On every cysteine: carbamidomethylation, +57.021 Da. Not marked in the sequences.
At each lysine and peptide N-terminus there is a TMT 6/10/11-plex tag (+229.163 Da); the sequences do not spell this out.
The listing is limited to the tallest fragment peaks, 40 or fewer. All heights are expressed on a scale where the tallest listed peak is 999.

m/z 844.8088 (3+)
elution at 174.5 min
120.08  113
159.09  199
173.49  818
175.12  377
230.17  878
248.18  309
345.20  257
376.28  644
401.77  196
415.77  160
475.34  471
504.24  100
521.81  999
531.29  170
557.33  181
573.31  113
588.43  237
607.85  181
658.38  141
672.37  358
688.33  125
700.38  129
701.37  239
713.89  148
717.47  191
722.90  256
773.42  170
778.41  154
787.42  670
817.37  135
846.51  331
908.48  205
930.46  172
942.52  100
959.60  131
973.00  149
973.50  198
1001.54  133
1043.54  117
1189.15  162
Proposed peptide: GKWPDATETELEELVK (99%)
PTMs: only the fixed ones; Calculated monoisotopic mass: 2531.4092 Da; Precursor mass error: -1.8 ppm; Intensity explained: 62%; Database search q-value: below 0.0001; Observed mass: 2531.405 Da; Residues the ladder does not order: G1-W3, P4-D5
Assignments: imm(W) = 159.09, tag ion = 230.17, y1 = 376.28, b3^2+ = 415.77, y2 = 475.34, b5^2+ = 521.81, b6^2+ = 557.33, y3 = 588.43, b7^2+ = 607.85, b8^2+ = 672.37, b9-H2O^2+ = 713.89, y4 = 717.47, b9^2+ = 722.90, b10-H2O^2+ = 778.41, b10^2+ = 787.42, y5 = 846.51, b12^2+ = 908.48, y6 = 959.60, b13^2+ = 973.00, b13^2+ 13C = 973.50

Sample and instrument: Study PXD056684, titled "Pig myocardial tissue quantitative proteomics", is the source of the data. The biological source of the sample is Sus scrofa domesticus. The proteins were cleaved with trypsin. Instrument = Orbitrap Fusion; fragmentation = HCD.